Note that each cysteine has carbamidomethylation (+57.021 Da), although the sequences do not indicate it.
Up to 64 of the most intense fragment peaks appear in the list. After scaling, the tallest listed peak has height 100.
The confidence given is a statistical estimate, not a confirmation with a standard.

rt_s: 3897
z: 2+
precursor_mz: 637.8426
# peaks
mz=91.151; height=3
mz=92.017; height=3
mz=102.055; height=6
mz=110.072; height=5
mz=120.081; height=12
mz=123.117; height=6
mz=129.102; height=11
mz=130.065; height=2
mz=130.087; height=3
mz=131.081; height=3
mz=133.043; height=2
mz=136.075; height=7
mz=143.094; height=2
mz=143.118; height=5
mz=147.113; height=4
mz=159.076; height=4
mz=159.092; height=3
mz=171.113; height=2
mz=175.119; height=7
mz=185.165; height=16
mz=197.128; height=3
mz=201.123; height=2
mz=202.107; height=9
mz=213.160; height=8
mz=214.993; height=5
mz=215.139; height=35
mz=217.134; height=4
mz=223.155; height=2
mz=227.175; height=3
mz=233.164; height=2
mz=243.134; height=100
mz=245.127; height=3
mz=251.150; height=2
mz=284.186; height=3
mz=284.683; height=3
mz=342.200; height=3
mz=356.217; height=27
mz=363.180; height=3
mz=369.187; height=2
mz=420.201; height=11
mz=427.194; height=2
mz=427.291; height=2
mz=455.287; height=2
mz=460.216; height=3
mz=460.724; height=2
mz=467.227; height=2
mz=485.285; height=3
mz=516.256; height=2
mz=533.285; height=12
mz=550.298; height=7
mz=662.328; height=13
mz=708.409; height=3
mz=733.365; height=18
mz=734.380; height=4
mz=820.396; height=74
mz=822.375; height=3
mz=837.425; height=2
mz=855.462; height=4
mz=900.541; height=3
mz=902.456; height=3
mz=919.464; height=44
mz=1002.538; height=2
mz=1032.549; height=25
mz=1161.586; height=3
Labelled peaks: 102.055 imm(E); 131.081 int SA-CO; 143.118 int LG-CO; 159.076 int SA; 171.113 int LG; 175.119 y1; 185.165 int IV-CO; 213.160 int IV; 215.139 a2; 243.134 b2; 342.200 int EIV; 356.217 b3; 363.180 y3; 420.201 y4; 427.291 a4; 455.287 b4; 516.256 y5-NH3; 533.285 y5; 662.328 y6; 733.365 y7; 820.396 y8; 919.464 y9; 1032.549 y10; 1161.586 y11
Leading candidate: LEIVSAELGGMR
P(correct): 0.99
Modifications: none
Cleavages seen: 10 of 11
Source protein: NAD(P)-binding domain-containing protein (Esi_0120_0054, D7FIH3)
Position in protein: 635-646
Residues the ladder does not order: G10-M11

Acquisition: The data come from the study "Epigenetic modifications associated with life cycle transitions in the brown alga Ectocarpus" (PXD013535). Species of origin: Ectocarpus siliculosus. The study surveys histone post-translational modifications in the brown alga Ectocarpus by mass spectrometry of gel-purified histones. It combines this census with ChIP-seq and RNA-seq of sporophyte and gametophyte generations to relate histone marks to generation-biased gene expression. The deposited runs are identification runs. Sample conditions: strain: Ec32; material: histones from isolated nuclei; extract: acid-extracted histones, SDS-PAGE gel band, protease digest. Protein cleavage by trypsin. Fragmentation: HCD; instrument: Q Exactive HF-X.